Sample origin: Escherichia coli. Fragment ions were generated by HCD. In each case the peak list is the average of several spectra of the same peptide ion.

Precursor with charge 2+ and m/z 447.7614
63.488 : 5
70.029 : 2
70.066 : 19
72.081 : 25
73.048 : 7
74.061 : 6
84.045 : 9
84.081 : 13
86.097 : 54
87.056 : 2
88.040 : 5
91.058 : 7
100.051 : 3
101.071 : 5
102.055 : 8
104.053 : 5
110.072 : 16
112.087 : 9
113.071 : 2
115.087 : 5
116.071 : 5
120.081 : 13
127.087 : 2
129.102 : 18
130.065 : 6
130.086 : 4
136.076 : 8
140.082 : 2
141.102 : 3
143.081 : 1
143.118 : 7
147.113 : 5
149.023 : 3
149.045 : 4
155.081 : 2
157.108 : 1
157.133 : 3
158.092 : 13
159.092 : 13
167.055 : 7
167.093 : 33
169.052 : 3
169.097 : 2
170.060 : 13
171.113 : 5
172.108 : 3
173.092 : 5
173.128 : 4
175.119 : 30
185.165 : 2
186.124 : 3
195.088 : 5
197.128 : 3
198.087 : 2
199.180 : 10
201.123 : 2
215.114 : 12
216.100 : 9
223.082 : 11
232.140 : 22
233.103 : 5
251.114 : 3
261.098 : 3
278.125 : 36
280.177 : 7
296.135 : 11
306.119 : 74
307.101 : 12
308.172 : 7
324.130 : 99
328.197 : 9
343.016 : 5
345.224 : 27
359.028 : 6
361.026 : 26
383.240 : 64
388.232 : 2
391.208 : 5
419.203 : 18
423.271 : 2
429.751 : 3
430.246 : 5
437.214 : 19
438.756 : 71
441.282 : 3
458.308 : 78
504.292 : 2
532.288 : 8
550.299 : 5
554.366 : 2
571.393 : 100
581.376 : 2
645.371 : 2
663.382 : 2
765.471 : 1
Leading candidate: EH[+57.0215]ILLGR (very strong, 98%)
Theoretical neutral mass: 893.5083 Da | Intensity explained: 64% | Cleavages seen: 6 of 6
Fragment matches: 84.045 -> Imm-E-H2O, 86.097 -> Imm-L/I, 102.055 -> a1, 110.072 -> Imm-H, 112.087 -> Imm-R-NH3, 143.118 -> LG-CO internal, 157.108 -> y1-H2O, 158.092 -> y1-NH3, 171.113 -> LG internal, 175.119 -> y1, 215.114 -> y2-NH3, 232.140 -> y2, 280.177 -> H[+57.0215]I-CO internal, 296.135 -> a2, 306.119 -> b2-H2O, 308.172 -> H[+57.0215]I internal, 324.130 -> b2, 328.197 -> y3-NH3, 345.224 -> y3, 383.240 -> y6++, 419.203 -> b3-H2O, 437.214 -> b3, 438.756 -> precursor-H2O++, 441.282 -> y4-NH3, 458.308 -> y4, 532.288 -> b4-H2O, 550.299 -> b4, 554.366 -> y5-NH3, 571.393 -> y5, 645.371 -> b5-H2O, 663.382 -> b5, 765.471 -> y6